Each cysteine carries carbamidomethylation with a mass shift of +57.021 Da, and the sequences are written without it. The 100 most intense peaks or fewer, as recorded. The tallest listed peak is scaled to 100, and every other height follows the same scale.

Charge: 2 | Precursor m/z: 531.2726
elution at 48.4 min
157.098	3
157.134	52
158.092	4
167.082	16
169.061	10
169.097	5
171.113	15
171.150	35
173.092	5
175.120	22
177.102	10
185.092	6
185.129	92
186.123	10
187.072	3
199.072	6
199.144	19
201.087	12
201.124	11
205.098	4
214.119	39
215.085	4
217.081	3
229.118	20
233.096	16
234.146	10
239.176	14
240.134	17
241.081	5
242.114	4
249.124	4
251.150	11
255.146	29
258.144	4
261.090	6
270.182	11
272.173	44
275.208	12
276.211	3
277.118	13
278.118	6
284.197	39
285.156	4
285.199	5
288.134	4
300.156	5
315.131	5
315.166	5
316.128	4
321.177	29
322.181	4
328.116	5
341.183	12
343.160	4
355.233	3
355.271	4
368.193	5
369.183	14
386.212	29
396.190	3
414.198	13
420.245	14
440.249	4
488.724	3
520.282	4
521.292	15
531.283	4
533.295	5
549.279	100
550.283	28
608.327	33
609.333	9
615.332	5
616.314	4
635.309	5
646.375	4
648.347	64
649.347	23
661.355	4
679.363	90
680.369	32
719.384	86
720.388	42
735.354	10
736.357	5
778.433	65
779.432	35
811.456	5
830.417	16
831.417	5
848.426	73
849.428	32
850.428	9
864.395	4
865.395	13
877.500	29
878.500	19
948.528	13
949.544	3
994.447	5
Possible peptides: {"GGVEAVYNPR": 0.99}
Molecular formula: C46H72N14O15 | Mass error: +0.5 ppm | Bonds covered: 7 of 9 | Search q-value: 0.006 | Order not shown by the fragments: G1-V3
Fragment matches: 158.092 y1-NH3, 175.120 y1, 186.123 a3, 214.119 b3, 255.146 y2-NH3, 272.173 y2, 300.156 internal-VEA, 315.166 a4, 343.160 b4, 386.212 y3, 396.190 b5-H2O, 414.198 b5, 549.279 y4, 550.283 y4 M+1, 648.347 y5, 649.347 y5 M+1, 719.384 y6, 720.388 y6 M+1, 830.417 y7-H2O, 831.417 y7-H2O M+1, 848.426 y7, 849.428 y7 M+1, 850.428 y7 M+2

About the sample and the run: Protein cleavage by trypsin. Source instrument: Q Exactive.